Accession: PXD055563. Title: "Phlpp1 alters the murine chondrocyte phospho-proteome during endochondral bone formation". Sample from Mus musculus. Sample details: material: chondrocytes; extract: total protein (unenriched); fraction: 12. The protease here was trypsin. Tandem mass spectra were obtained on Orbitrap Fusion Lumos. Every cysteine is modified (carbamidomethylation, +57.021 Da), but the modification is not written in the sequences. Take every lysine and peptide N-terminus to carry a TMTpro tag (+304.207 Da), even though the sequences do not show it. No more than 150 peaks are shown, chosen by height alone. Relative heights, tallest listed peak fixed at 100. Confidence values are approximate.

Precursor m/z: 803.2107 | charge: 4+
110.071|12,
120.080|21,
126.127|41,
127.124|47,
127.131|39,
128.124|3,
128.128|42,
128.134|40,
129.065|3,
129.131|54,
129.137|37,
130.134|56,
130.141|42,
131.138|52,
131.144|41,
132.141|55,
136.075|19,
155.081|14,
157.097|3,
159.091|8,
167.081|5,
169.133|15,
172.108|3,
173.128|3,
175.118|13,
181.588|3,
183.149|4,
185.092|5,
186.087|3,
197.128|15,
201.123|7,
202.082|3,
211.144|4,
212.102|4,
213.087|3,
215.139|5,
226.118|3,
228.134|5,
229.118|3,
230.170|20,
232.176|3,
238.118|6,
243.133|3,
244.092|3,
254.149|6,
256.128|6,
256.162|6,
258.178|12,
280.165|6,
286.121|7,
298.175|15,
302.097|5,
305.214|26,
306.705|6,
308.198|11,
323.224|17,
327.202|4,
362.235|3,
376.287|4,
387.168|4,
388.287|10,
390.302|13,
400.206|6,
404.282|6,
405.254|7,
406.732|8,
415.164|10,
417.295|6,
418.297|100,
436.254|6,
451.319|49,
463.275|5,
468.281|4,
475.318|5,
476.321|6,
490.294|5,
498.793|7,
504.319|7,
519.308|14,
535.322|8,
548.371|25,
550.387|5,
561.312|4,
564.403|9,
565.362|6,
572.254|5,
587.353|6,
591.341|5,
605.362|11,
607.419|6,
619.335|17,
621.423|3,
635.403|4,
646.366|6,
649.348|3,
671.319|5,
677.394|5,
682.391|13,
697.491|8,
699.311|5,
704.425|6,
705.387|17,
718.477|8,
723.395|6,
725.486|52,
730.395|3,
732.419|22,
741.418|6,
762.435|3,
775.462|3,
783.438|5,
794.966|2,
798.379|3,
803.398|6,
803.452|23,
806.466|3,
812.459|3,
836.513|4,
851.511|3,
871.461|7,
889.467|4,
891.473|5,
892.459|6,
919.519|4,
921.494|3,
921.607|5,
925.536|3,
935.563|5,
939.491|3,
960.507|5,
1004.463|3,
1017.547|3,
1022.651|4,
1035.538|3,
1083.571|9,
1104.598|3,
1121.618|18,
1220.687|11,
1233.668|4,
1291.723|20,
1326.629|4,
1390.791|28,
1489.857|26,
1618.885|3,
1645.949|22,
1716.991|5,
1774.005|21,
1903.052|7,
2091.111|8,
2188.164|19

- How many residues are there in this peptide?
  27 residues long.

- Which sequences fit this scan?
  LPPLPVTPGMEGAGVVVAVGEGVGDRK
P(correct): 0.99

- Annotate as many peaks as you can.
  126.127 [tag reporter], 127.124 [tag reporter], 127.131 [tag reporter], 128.124 [tag reporter], 128.128 [tag reporter], 128.134 [tag reporter], 129.131 [tag reporter], 129.137 [tag reporter], 130.134 [tag reporter], 130.141 [tag reporter], 131.138 [tag reporter], 131.144 [tag reporter], 132.141 [tag reporter], 186.087 [int(GAG)], 228.134 [int(AGV)], 238.118 [int(TPG-H2O)], 244.092 [int(GEG)], 256.128 [int(TPG)], 280.165 [int(PVT-H2O)], 286.121 [int(PGM)], 298.175 [int(PVT)], 305.214 [whole tag], 308.198 [int(PPL)], 327.202 [int(AGVV)], 387.168 [int(TPGM)], 390.302 [a1], 415.164 [int(PGME)], 418.297 [b1], 451.319 [y1], 468.281 [y6 2+], 504.319 [int(PPLPV)], 561.312 [y8 2+], 605.362 [int(PPLPVT)], 607.419 [y2], 646.366 [y10 2+], 697.491 [a4], 725.486 [b4], 762.435 [y4-NH3], 794.966 [y13 2+], 921.607 [b6], 935.563 [y6], 1017.547 [y18 2+], 1022.651 [b7], 1104.598 [y8-NH3], 1121.618 [y8], 1220.687 [y9], 1291.723 [y10], 1390.791 [y11], 1489.857 [y12], 1645.949 [y14], 1716.991 [y15], 1774.005 [y16], 1903.052 [y17], 2091.111 [y19], 2188.164 [y20]